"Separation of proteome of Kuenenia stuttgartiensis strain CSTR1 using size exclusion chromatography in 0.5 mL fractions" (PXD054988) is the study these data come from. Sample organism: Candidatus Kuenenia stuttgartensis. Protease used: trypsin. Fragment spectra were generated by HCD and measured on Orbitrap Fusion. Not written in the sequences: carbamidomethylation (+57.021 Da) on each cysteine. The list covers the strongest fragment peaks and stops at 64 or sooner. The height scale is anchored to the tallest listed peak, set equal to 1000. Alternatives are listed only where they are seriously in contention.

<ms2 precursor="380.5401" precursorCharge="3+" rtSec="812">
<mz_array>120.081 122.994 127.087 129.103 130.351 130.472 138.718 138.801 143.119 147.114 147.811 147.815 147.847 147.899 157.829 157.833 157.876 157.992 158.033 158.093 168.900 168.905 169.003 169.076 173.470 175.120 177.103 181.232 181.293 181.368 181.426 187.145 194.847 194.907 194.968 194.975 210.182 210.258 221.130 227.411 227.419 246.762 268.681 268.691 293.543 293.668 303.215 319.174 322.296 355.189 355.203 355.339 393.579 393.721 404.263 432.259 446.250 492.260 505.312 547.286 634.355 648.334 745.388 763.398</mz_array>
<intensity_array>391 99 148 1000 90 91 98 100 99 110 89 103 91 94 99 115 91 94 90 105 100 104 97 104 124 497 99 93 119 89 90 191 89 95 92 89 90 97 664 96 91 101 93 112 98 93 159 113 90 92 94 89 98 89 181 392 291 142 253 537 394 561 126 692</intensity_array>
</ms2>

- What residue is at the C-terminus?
  R, that is, arginine.

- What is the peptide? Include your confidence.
  * TFKEETTKR (0.99)

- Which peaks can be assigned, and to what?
  175.120 y1 | 303.215 y2 | 404.263 y3 | 505.312 y4 | 634.355 y5 | 763.398 y6 | 446.250 y7++ | 158.093 y1-NH3 | 745.388 y6-H2O | 221.130 a2 | 120.081 immonium F